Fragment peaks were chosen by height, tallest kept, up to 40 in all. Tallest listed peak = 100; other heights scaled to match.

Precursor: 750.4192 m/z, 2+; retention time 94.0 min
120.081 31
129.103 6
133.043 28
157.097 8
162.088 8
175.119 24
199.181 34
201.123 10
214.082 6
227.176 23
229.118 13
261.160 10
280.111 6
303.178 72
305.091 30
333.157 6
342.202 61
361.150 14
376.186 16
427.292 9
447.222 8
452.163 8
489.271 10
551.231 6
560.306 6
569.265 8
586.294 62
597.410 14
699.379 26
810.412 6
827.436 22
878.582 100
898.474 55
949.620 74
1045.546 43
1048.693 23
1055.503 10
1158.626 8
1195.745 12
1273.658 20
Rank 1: LLDLFAQLPADQR 90%
Mods: none
Theoretical neutral mass: 1498.8144 Da
Precursor error: +6.3 ppm
Bonds covered: 9 of 12
Assigned peaks: 120.081 is immonium F | 175.119 is y(1) | 199.181 is a(2) | 201.123 is internal-LD-CO | 227.176 is b(2) | 229.118 is internal-LD | 261.160 is internal-LF | 303.178 is y(2) | 342.202 is b(3) | 376.186 is internal-DLF | 447.222 is internal-DLFA | 489.271 is internal-LDLF | 569.265 is y(5)-NH3 | 586.294 is y(5) | 699.379 is y(6) | 810.412 is y(7)-NH3 | 827.436 is y(7) | 898.474 is y(8) | 1045.546 is y(9) | 1158.626 is y(10) | 1273.658 is y(11)
Likely also present: SGC(cam)FVAPAIPVLLR [z=2] - 305.091 is b(3) | 452.163 is b(4) | 551.231 is b(5) | 597.410 is y(5) | 878.582 is y(8) | 949.620 is y(9) | 1048.693 is y(10)

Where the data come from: Sampled organism(s): Microbacterium sp. Protease used: trypsin. These spectra were measured on Q Exactive HF.